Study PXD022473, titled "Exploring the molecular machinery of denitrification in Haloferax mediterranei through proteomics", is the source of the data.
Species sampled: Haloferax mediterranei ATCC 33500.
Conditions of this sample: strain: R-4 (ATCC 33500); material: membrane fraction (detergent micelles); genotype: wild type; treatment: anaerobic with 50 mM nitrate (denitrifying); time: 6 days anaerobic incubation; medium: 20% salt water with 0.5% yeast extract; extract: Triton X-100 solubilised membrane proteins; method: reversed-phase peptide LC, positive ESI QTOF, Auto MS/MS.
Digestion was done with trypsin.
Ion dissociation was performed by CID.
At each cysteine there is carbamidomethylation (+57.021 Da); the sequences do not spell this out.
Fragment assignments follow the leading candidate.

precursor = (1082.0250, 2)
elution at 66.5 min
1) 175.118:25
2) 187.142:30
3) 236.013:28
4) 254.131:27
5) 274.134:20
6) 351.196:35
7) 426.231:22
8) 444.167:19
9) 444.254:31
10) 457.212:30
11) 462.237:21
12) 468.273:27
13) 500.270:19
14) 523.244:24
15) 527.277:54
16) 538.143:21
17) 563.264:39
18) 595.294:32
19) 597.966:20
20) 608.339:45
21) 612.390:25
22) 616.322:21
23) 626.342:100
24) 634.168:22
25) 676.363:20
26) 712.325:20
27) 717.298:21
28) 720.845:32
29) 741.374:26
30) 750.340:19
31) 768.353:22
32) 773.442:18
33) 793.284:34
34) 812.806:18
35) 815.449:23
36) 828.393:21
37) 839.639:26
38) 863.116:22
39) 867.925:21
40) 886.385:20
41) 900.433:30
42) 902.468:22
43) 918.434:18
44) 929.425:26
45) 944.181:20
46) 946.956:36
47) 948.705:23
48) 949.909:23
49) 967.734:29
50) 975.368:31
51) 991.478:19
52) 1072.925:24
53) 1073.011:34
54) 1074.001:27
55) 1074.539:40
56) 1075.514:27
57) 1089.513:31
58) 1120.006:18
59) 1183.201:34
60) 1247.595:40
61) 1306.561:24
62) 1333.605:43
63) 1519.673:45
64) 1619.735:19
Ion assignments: y1 +R (175.118), y4 +EAS (462.237), y6 +LT (676.363), y10 (1074.539), y11^2 +D (595.294), y13 +SG (1333.605), y15 +DA (1519.673), b5 (444.254), b12 (1089.513), b5-H2O (426.231), b6-H2O (527.277), b7-H2O (626.342), b8-H2O (741.374), precursor-H2O^2 (1073.011)
Best hit: SALTATVDASGDPETALTEASR
ID confidence: fairly confident
Mods: none; Chemical formula: C88H147N25O38; Calculated mass: 2162.0339 Da; Mass error: +0.7 ppm; Share of listed intensity explained: 29%; Backbone bonds with an ion: 8 of 21; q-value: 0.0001; Source protein: Actinobacteria/chloroflexi VLRF1 release factor domain-containing protein (HFX_2662, I3R7Y0); Observed mass: 2162.035 Da